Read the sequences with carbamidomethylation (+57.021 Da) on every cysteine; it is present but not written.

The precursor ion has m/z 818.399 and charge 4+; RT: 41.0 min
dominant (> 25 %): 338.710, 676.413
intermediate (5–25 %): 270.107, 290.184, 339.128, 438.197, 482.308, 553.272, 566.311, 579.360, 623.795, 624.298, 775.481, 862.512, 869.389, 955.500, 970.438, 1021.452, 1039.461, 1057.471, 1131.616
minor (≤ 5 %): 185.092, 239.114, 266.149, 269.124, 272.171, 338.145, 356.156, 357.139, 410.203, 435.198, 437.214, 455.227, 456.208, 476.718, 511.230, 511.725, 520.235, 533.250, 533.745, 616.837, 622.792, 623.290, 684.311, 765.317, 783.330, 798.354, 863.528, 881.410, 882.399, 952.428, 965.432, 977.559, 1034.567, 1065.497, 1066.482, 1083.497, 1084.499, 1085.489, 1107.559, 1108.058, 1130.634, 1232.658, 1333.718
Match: THTNVMNATSPPAGSNGNSVTTPGN(deam)SVPPPLPR
Confidence in the match: 99%
Modified residues: deamidation on N25
Calculated monoisotopic mass: 3269.5735 Da
Intensity explained: 76%
Protein match: WD repeat-containing protein 20 (WDR20, Q8TBZ3)
Position in protein: 399-431
Species: Homo sapiens
Neutral mass: 3269.567 Da
Residues whose order the peaks leave open: T1-H2, T3-V5, P11-V20, G24-N25, P30-L31, P32-R33
Peaks accounted for:
| m/z | ion |
|---|---|
| 185.092 | SP internal |
| 239.114 | b2 |
| 266.149 | PPA internal |
| 270.107 | PGN(deam) internal |
| 272.171 | y2 |
| 290.184 | y5^2 |
| 338.710 | y6^2 |
| 357.139 | PGN(deam)S internal |
| 410.203 | PPAGS internal |
| 435.198 | b8^2 |
| 456.208 | PGN(deam)SV internal |
| 476.718 | b9-H2O^2 |
| 482.308 | y4 |
| 520.235 | b10-H2O^2 |
| 553.272 | b5 |
| 566.311 | y11^2 |
| 579.360 | y5 |
| 616.837 | y12^2 |
| 676.413 | y6 |
| 684.311 | b6 |
| 775.481 | y7 |
| 798.354 | b7 |
| 862.512 | y8 |
| 869.389 | b8 |
| 952.428 | b9-H2O |
| 970.438 | b9 |
| 1034.567 | y10 |
| 1039.461 | b10-H2O |
| 1057.471 | b10 |
| 1107.559 | y23^2 |
| 1108.058 | y23^2 13C |
| 1131.616 | y11 |
| 1232.658 | y12 |
| 1333.718 | y13 |

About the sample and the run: Species of origin: Homo sapiens. enzyme=trypsin. The peptide ions were fragmented by HCD.